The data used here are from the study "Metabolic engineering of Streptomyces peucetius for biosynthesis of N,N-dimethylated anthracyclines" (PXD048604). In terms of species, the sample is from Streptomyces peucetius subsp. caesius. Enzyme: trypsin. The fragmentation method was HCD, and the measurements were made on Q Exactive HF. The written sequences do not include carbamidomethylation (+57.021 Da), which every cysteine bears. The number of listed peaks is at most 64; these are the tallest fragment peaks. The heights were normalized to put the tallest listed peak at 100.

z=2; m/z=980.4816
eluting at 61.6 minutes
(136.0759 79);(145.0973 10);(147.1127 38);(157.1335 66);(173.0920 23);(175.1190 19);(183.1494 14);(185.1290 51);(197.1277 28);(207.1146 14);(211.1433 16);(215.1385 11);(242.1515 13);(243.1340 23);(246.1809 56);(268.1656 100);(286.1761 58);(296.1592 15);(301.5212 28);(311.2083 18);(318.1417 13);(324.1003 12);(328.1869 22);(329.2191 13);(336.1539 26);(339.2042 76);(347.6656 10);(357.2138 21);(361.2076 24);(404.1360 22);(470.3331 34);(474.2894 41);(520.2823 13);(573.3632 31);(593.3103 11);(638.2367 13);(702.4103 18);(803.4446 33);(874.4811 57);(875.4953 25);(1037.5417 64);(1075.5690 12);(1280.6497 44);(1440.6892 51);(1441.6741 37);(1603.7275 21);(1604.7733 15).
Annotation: 136.0759 (imm. Y) | 145.0973 (TA-CO internal) | 147.1127 (y1) | 157.1335 (a2) | 173.0920 (TA internal) | 185.1290 (b2) | 197.1277 (LT-H2O internal) | 215.1385 (LT internal) | 246.1809 (y2) | 268.1656 (b3-H2O) | 286.1761 (b3) | 318.1417 (TAY-H2O internal) | 324.1003 (YC internal) | 328.1869 (VLD internal) | 329.2191 (a4) | 336.1539 (TAY internal) | 339.2042 (b4-H2O) | 357.2138 (b4) | 361.2076 (y3) | 404.1360 (CGW internal) | 474.2894 (y4) | 520.2823 (b5) | 573.3632 (y5) | 702.4103 (y6) | 803.4446 (y7) | 874.4811 (y8) | 1037.5417 (y9) | 1280.6497 (y11) | 1440.6892 (y12) | 1603.7275 (y13)
Top hit: ALTAYCGWYATEVLDVK (prob. 99%)
Modified residues: only the fixed ones; Molecular formula: C90H134N20O27S; Calculated mass: 1958.9448 Da; Precursor error: +2.0 ppm; Explained intensity: 78%; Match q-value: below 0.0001; Measured neutral mass: 1958.949 Da